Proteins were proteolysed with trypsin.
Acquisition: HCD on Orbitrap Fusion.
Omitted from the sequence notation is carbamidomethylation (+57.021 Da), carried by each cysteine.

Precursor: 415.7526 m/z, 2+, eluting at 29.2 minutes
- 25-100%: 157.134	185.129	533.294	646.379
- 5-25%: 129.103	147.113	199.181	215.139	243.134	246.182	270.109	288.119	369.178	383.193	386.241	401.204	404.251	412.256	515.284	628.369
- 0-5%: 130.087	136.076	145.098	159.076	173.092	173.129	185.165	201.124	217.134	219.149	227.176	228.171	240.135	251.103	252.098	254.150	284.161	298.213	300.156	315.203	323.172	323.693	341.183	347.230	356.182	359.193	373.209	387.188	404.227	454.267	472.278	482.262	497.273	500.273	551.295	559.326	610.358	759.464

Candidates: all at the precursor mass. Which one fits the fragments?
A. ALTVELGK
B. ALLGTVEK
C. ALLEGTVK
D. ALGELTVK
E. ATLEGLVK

Choice C, ALLEGTVK. b and y ions matched: 5 for A, 7 for B, 10 for C, 7 for D and 4 for E.

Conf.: confident
Assigned peaks: 147.113 is y1+, 246.182 is y2+, 347.230 is y3+, 404.251 is y4+, 533.294 is y5+, 646.379 is y6+, 323.693 is y6++, 759.464 is y7+, 185.129 is b2+, 298.213 is b3+, 129.103 is y1-H2O+, 130.087 is y1-NH3+, 228.171 is y2-H2O+, 386.241 is y4-H2O+, 515.284 is y5-H2O+, 628.369 is y6-H2O+, 157.134 is a2+, 159.076 is GT internal, 173.129 is TV-CO internal, 199.181 is LL-CO internal, 201.124 is TV internal, 215.139 is LE-CO internal, 227.176 is LL internal, 243.134 is LE internal, 270.109 is EGT-H2O internal, 288.119 is EGT internal, 300.156 is LEG internal, 387.188 is EGTV internal, 401.204 is LEGT internal